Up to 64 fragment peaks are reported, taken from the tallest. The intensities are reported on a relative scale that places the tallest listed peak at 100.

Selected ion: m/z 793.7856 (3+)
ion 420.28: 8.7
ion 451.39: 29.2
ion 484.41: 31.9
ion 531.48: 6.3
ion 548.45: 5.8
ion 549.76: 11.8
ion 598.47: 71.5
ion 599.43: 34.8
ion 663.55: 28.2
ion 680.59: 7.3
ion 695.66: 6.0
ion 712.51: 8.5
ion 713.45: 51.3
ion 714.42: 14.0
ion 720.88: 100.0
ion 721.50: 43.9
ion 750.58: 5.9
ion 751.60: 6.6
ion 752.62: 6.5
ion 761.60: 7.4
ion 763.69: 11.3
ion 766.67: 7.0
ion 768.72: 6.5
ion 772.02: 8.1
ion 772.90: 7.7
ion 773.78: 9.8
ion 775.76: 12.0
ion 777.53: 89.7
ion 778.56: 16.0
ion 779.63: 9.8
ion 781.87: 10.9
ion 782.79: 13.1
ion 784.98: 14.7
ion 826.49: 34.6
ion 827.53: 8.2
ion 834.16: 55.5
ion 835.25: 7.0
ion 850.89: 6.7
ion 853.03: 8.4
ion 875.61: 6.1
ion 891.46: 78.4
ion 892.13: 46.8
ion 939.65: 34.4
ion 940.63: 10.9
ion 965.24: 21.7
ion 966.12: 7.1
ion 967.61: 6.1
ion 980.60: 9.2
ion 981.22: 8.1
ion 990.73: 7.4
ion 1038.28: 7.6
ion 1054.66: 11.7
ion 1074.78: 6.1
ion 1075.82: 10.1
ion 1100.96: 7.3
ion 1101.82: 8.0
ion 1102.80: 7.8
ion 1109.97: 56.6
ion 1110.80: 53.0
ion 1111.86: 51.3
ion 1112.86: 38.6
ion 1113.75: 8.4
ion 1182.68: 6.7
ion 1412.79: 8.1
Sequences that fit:
- [TMTpro]-DK[TMTpro]DMVQDLLDFK[TMTpro] 0.99
Modifications: a TMTpro tag on the N-terminus, a TMTpro tag on K2 and a TMTpro tag on K12
Chemical formula: C88[13C]21H178N18[15N]6O31S
Theoretical neutral mass: 2378.3337 Da
Source protein: Cullin-4A (Cul4a, B2RYJ3)
Residues: 358-369
Organism: Rattus norvegicus
Measured neutral mass: 2378.335 Da
Matched peaks:
  720.88 b7^2
  777.53 b8^2
  891.46 b10^2
  598.47 y2
  834.16 b9^2
  713.45 y3
  599.43 y2 iso1
  826.49 y4
  939.65 y5
  484.41 b3^2
  451.39 y1
  663.55 b6^2
  965.24 b11^2
  714.42 y3 iso1
  549.76 b4^2
  1054.66 y6
  940.63 y5 iso1
  980.60 y11^2
  420.28 b1
  827.53 y4 iso1
  1412.79 y9
  1182.68 y7
  967.61 b3

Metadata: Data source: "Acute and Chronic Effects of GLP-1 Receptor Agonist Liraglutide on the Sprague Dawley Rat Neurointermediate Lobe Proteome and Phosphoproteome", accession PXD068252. Species of origin: Rattus norvegicus. Conditions of this sample: material: neurointermediate lobe of pituitary; strain: Sprague Dawley; fraction: 10. Protein cleavage by trypsin. Recorded with CID fragmentation (instrument: Orbitrap Fusion Lumos). Fragment m/z values are accurate only to about 0.5.